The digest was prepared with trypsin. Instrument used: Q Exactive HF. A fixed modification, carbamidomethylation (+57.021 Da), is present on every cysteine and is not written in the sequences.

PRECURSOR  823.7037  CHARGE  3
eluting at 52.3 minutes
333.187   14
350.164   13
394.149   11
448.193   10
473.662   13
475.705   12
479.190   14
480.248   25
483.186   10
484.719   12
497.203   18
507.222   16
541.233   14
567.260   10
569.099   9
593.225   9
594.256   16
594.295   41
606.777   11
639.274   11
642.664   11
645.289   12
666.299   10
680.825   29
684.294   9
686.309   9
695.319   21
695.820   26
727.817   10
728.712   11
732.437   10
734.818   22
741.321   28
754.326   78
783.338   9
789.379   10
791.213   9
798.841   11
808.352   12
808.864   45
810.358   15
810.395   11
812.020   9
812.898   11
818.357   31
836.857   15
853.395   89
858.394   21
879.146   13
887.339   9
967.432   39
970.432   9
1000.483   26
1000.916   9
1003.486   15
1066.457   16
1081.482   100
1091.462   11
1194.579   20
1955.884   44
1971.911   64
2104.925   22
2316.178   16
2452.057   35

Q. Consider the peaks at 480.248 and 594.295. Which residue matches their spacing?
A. It works out to 114.047, which fits asparagine (N) (residue mass 114.043).

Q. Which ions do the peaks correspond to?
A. 333.187: y3+ +ASR, 480.248: y4+ +F, 594.295: y5+ +N, 754.326: y6+ +C, 853.395: y7+ +V, 967.432: y8+ +N, 1081.482: y9+ +N, 734.818: y12++ +CNI, 808.352: y13++ +F, 350.164: b3+ +FTT, 497.203: b4+ +M[Oxidation], 594.256: b5+ +P, 741.321: b6+ +F, 475.705: y8-NH3++, 1955.884: y16-NH3+, 479.190: b4-H2O+

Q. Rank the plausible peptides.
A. FTTM[Oxidation]PFLFCNINNVCNFASR
Estimated probability: 99%
Alternatives: none